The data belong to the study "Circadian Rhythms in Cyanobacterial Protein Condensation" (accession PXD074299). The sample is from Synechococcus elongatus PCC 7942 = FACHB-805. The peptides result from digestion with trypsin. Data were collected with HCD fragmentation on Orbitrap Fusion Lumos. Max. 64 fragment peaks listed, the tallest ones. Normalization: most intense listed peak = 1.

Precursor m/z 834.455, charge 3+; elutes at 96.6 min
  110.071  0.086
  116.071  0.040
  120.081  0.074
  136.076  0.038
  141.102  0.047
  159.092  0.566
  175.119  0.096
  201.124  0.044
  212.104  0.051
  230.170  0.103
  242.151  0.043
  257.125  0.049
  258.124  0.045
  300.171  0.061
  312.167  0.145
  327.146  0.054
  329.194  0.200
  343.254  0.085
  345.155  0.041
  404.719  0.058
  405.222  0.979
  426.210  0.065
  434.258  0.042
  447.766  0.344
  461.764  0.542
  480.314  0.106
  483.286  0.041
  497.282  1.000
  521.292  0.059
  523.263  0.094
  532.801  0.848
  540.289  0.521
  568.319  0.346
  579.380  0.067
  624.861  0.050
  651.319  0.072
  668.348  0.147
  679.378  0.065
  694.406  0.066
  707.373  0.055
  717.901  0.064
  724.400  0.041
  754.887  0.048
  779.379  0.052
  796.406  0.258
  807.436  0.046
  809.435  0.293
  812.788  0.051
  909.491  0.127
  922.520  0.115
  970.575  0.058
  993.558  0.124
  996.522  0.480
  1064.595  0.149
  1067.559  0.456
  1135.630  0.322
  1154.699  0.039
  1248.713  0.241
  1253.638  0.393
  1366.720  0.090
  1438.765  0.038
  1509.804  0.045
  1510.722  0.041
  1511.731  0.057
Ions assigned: 110.071 = imm. H, 159.092 = imm. W, 175.119 = y1, 201.124 = int(SL), 212.104 = int(PN), 230.170 = intact tag, 242.151 = int(LQ), 257.125 = int(QQ), 258.124 = int(WA), 300.171 = int(LW), 312.167 = y3-NH3, 327.146 = int(WAS-H2O), 329.194 = y3, 343.254 = b1, 345.155 = int(WAS), 405.222 = b5++, 426.210 = y4-NH3, 461.764 = b6++, 480.314 = b2, 497.282 = b7++, 523.263 = y5-NH3, 532.801 = b8++, 540.289 = y5, 568.319 = b9++, 579.380 = b3, 624.861 = b10++, 651.319 = y6-NH3, 668.348 = y6, 694.406 = b4, 717.901 = b11++, 779.379 = y7-NH3, 796.406 = y7, 809.435 = b5, 909.491 = y8, 922.520 = b6, 993.558 = b7, 996.522 = y9, 1064.595 = b8, 1067.559 = y10, 1135.630 = b9, 1248.713 = b10, 1253.638 = y11, 1366.720 = y12
Putative peptide: [TMT6plex]-IHVDDIAAALWASLQQPNPGR (almost certain, 99%)
Molecular formula: C109[13C]4H178N31[15N]O32; Theoretical neutral mass: 2500.3389 Da; Explained intensity: 88%; Backbone bonds with an ion: 18 of 20; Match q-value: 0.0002